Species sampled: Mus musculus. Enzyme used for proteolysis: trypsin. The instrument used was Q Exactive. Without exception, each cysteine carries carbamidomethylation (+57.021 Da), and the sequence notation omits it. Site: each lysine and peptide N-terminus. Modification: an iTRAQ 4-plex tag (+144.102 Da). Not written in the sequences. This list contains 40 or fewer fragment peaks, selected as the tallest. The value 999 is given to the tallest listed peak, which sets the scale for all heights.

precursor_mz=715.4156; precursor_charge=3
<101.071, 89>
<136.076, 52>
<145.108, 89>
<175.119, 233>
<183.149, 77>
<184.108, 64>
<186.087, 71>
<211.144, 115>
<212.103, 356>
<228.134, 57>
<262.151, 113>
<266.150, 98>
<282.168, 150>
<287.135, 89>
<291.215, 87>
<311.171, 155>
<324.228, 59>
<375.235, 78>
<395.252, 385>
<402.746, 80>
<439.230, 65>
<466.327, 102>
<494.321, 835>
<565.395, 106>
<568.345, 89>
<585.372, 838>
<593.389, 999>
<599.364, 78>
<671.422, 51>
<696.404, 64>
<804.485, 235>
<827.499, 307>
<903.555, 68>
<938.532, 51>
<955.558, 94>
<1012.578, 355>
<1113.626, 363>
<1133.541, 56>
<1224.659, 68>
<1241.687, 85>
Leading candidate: HLVVPNVQTGQLEPLLSR 99%
PTMs: only the fixed ones
Theoretical neutral mass: 2143.2235 Da
Mass error: +0.7 ppm
Matched intensity: 94%
Protein match: Proline dehydrogenase 1, mitochondrial (Prodh, Q9WU79)
Position in protein: 329-346
Protein's organism: Mus musculus
Stretches of unproven order: P5-N6, L12-E13, P14-L15
Assignments: 175.119 = y1, 262.151 = y2, 375.235 = y3, 585.372 = y5, 827.499 = y7, 955.558 = y8, 1012.578 = y9, 1113.626 = y10, 1241.687 = y11, 282.168 = b1, 395.252 = b2, 494.321 = b3, 593.389 = b4, 804.485 = b6, 402.746 = b6++, 903.555 = b7, 568.345 = y5-NH3, 696.404 = y6-H2O, 938.532 = y8-NH3, 1224.659 = y11-NH3, 466.327 = a3, 565.395 = a4, 183.149 = internal-PL-CO, 184.108 = internal-PN-CO, 186.087 = internal-GQ, 211.144 = internal-PL, 212.103 = internal-PN, 228.134 = internal-VQ, 287.135 = internal-QTG, 311.171 = internal-VPN, 324.228 = internal-PLL, 439.230 = internal-PNVQ, 101.071 = immonium Q, 145.108 = cleaved tag